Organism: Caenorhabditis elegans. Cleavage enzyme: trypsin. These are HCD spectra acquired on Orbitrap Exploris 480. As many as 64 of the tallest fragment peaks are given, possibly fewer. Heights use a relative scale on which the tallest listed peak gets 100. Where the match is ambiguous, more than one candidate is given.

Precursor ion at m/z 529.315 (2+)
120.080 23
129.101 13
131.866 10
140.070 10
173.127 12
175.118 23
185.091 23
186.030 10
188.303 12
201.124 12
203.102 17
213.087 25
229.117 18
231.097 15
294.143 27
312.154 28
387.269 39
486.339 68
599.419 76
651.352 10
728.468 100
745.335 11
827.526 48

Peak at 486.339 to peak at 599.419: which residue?
Gap of 113.080 observed, consistent with residue mass 113.084 for leucine or isoleucine (L/I).

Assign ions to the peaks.
y1 = 175.118, y3 = 387.269, y4 = 486.339, y5 = 599.419, y6 = 728.468, y7 = 827.526, b2 = 231.097, b2-H2O = 213.087, b3-H2O = 312.154, a2 = 203.102, internal TV-CO = 173.127, internal TV = 201.124, internal VE = 229.117

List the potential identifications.
ETVELVVLR
Reliability: 99%
Other contenders: n/a

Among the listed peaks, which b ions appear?
b2.

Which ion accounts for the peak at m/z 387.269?
The ion y3 accounts for m/z 387.269: the last 3 residues (VLR), charge 1+.

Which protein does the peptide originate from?
Protein Scribble homolog let-413 (let-413, O61967), residues 647 to 655.